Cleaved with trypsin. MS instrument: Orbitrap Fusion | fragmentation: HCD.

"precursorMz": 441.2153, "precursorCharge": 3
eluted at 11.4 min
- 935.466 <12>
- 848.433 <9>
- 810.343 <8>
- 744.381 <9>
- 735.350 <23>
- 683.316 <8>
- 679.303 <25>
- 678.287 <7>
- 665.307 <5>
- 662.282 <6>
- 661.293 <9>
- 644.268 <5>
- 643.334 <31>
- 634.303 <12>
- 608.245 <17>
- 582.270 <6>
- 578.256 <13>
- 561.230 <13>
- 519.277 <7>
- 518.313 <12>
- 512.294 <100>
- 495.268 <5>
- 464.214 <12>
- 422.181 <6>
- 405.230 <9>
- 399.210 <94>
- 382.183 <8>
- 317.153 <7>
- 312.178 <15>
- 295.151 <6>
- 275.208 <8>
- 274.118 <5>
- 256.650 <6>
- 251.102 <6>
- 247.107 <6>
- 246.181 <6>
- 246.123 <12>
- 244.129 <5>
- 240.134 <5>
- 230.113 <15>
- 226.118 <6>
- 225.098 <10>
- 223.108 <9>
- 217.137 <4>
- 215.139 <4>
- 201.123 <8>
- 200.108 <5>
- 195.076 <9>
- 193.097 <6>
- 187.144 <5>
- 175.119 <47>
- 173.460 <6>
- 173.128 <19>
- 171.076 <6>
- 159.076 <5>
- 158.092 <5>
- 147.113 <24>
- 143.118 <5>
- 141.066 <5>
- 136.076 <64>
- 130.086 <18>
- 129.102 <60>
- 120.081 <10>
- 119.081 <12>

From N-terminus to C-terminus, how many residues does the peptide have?
It contains 11 residues.

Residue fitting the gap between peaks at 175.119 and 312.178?
Gap: 137.059 | Match: histidine (H) | Residue mass: 137.059

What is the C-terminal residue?
Arginine (R)

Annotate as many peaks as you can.
136.076 imm(Y)
158.092 y1-17
173.128 IS-28 internal
175.119 y1
200.108 y3^2+
201.123 IS internal
225.098 SH internal
226.118 b2-18
244.129 b2
256.650 y4^2+
295.151 y2-17
312.178 y2
382.183 y3-17
399.210 y3
464.214 b4
495.268 y4-17
512.294 y4
561.230 b5-17
578.256 b5
643.334 y5
661.293 b6-18
662.282 b6-17
679.303 b6
744.381 y6
810.343 b7

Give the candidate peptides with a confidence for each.
KN[+0.9840]GYNTMISHR, probability 98%

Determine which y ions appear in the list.
y1, y2, y3, y4, y5 and y6.